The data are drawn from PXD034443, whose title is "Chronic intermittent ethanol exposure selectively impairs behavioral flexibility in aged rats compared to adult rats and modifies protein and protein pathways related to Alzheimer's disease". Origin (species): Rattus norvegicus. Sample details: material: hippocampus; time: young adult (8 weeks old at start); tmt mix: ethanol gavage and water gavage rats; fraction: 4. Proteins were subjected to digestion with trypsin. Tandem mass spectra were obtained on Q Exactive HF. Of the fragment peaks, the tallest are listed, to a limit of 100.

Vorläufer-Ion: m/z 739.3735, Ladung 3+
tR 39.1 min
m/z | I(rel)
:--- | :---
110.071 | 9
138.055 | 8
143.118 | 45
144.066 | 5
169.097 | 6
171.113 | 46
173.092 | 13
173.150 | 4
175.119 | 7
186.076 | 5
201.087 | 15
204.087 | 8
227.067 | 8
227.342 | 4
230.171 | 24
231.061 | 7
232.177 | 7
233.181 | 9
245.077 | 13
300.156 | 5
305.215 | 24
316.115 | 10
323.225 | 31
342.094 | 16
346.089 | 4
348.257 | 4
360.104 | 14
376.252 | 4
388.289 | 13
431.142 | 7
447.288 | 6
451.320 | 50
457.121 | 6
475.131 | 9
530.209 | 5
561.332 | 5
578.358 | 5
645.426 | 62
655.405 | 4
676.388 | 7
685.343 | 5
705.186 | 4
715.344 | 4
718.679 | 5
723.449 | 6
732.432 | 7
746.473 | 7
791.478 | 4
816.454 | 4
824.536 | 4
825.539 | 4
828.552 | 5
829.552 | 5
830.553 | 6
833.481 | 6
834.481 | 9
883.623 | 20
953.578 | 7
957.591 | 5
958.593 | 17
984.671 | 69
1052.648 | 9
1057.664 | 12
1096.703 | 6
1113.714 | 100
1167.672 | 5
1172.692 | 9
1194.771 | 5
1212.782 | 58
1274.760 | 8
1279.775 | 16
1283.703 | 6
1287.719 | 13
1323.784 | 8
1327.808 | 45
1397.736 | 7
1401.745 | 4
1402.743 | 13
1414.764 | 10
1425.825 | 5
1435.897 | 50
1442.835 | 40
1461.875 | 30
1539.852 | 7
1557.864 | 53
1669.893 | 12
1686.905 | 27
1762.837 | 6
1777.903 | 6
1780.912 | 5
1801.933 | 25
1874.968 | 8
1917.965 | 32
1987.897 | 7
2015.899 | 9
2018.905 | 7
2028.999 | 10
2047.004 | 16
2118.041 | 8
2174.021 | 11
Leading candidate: VAEDDEDDDVETK[TMTpro]K[TMTpro] [secure, 99%]
Chemical formula: C80[13C]14H152N18[15N]4O38; Precursor mass error: -0.1 ppm; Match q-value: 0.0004; Observed mass: 2215.099 Da; Residues whose order the peaks leave open: V1-A2
Labelled peaks: 143.118 a2 | 171.113 b2 | 173.092 int AE-CO | 201.087 int AE | 227.067 int ED-H2O | 231.061 int DD | 245.077 int ED | 300.156 b3 | 305.215 cleaved tag | 316.115 int AED | 342.094 int EDD-H2O | 346.089 int DDD | 360.104 int EDD | 431.142 int AEDD | 451.320 y1 | 475.131 int DDED | 530.209 b5 | 655.405 y6-H2O++ | 883.623 y2 | 984.671 y3 | 1113.714 y4 | 1194.771 y5-H2O | 1212.782 y5 | 1327.808 y6 | 1442.835 y7 | 1539.852 y8-H2O | 1557.864 y8 | 1669.893 y9-NH3 | 1686.905 y9 | 1801.933 y10